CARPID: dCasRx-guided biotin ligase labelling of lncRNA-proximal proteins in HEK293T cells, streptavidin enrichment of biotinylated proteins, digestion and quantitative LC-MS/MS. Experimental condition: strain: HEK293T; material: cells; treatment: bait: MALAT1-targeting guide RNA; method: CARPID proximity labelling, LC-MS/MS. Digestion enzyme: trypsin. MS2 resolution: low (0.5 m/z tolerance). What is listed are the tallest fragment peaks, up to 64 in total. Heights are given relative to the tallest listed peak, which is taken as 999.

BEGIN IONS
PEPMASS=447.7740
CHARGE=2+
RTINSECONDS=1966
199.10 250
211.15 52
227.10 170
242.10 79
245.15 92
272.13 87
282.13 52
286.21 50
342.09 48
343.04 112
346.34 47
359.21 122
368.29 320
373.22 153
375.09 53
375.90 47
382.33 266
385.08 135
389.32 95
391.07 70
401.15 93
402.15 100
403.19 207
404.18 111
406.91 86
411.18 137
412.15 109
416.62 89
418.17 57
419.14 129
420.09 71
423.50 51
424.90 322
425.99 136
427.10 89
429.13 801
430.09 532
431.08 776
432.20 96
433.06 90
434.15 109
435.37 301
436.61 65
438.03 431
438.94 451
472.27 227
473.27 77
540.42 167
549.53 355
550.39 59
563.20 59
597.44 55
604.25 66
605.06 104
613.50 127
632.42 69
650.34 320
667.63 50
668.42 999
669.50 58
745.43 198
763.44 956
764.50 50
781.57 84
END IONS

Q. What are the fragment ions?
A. y7 (668.42), b8 (763.44), precursor-H2O^2 (438.94), b7 (650.34), b4 (435.37), b8^2 or y8-H2O^2 (382.33), a2 (199.10), b8-H2O (745.43), b2 (227.10), y4 (389.32), y2 (245.15), y8 (781.57), b7-H2O (632.42), b6 (563.20), y7+i (669.50), y6 (597.44), b8+i (764.50)

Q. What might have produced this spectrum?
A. {"LIAHAGSLL": 0.99}

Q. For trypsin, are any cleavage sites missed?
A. The peptide contains none.

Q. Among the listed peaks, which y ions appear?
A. y2, y4, y6, y7 and y8.

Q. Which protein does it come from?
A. Nucleolar protein 58 (NOP58, Q9Y2X3), residues 298 to 306.

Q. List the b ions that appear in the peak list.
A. b2, b4, b6, b7 and b8.